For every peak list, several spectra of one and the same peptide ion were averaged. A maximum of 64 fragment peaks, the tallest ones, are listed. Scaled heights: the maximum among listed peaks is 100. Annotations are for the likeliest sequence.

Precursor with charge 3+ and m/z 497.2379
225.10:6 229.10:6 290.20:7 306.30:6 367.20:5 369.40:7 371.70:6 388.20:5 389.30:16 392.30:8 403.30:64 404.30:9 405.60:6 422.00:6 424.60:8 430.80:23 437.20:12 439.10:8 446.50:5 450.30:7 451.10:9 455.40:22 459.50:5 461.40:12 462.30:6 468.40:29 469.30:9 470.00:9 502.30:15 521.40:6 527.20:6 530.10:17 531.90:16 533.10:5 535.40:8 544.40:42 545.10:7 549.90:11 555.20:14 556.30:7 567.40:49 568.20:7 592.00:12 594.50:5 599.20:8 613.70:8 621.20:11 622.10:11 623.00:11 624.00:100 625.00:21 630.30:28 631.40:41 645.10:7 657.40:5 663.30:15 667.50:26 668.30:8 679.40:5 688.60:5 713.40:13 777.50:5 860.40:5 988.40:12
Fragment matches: 229.10 is b2, 290.20 is y2, 389.30 is y6++, 392.30 is b3, 403.30 is y3, 404.30 is y3 isotope, 424.60 is y7++, 430.80 is b7++, 468.40 is y8++, 502.30 is y4, 527.20 is a4, 535.40 is b9-H2O++, 544.40 is b9++, 549.90 is y9++, 555.20 is b4, 556.30 is b4 isotope, 592.00 is b10-H2O++, 630.30 is y5, 631.40 is y10++, 713.40 is b6, 777.50 is y6, 860.40 is b7, 988.40 is b8
Putative IDs:
1. LDYYSAM(+15.99)QVLDR - 99%
PTMs: oxidation on M7
Theoretical neutral mass: 1488.6919 Da
Protein: Ferric enterobactin-binding periplasmic protein FepB (fepB, P0AEL6)
Location: 302-313
Taxon: Escherichia coli
Residues whose order the peaks leave open: L1-D2, D11-R12

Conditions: This one is from Escherichia coli. Acquired with CID fragmentation. MS2 resolution: low (0.5 m/z tolerance).